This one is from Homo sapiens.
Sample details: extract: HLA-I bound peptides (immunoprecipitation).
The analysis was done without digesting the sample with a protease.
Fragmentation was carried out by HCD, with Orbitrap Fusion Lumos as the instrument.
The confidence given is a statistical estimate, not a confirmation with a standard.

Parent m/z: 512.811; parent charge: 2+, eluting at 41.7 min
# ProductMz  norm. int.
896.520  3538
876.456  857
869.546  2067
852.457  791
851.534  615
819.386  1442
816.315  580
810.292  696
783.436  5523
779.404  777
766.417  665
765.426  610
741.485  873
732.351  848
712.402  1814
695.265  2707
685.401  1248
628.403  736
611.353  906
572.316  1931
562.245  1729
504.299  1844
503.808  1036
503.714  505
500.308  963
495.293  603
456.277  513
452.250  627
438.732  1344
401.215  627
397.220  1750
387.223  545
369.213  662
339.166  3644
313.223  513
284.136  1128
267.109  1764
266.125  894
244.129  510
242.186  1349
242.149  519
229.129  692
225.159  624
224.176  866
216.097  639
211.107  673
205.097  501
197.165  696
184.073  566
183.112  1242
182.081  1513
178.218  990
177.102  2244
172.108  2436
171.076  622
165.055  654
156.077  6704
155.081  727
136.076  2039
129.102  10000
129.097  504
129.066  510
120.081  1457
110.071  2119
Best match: KLATTILQH
Est. probability: 99%
Modified residues: none; Molecular formula: C46H81N13O13; Monoisotopic mass: 1023.6077 Da; Intensity explained: 43%; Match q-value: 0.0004; Species: Homo sapiens; Stretches of unproven order: T5-I6
Peak labels: Imm-H (110.071); y1 (156.077); b2-H2O (224.176); b2-NH3 (225.159); int LQ (242.149); b2 (242.186); y2-H2O (266.125); y2-NH3 (267.109); y2 (284.136); b3 (313.223); int LATT (387.223); y3 (397.220); prec-H2O^2+ (503.808); prec-NH3^2+ (504.299); y5 (611.353); b6 (628.403); y6 (712.402); b7 (741.485); y7-H2O (765.426); y7-NH3 (766.417); y7 (783.436); b8-H2O (851.534); b8 (869.546); y8 (896.520)